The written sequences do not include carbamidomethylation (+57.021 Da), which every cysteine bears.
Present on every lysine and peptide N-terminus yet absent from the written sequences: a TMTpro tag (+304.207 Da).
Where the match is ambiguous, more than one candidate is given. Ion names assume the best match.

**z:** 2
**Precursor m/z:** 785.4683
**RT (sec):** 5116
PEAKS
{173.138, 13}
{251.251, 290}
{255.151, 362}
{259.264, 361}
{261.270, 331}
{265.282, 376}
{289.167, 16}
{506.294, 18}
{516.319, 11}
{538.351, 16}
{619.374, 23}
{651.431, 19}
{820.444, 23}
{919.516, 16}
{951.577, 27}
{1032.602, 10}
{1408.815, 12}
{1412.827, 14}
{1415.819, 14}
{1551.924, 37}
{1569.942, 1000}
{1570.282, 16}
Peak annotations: 506.29 (b2) | 538.35 (y2) | 619.37 (b3) | 651.43 (y3) | 820.44 (b6) | 919.52 (b7) | 951.58 (y7) | 1032.60 (b8) | 1569.94 (p)
Leading candidate: SNLGGSVISK [favoured, 80%]; something unlisted [outside chance, 20%]
Precursor neutral mass: 1568.922 Da

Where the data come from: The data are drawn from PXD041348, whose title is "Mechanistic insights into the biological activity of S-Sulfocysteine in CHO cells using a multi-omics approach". The sample was prepared from Cricetulus griseus. Sample details: run type: fraction series; strain: CHO-K1 GS; material: cells; extract: tryptic peptides, high pH reversed-phase fraction; fraction: fraction 4. Digestion was done with trypsin. Measurements were performed with timsTOF Pro as the instrument.